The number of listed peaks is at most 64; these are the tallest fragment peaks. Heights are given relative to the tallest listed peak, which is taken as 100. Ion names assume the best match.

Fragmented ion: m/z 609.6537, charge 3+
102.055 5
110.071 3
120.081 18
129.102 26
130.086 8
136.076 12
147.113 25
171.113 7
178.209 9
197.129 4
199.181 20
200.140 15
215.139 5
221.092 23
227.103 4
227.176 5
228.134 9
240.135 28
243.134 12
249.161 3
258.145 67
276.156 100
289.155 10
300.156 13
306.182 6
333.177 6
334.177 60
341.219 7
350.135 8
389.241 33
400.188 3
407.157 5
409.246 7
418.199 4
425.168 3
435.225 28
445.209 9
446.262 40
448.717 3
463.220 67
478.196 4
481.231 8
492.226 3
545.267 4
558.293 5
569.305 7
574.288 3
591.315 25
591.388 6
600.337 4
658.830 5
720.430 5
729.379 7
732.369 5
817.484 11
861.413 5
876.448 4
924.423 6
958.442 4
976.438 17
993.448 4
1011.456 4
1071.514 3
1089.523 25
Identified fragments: no assignments
Peptide matches: unknown
Measured neutral mass: 1825.939 Da

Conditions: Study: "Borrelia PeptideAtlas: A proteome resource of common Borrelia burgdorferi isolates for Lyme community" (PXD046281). Organism of origin: Borreliella burgdorferi. The sample: run type: fraction series; strain: B31-5A4; extract: total proteome, high pH reversed-phase fractionation; fraction: fraction 2.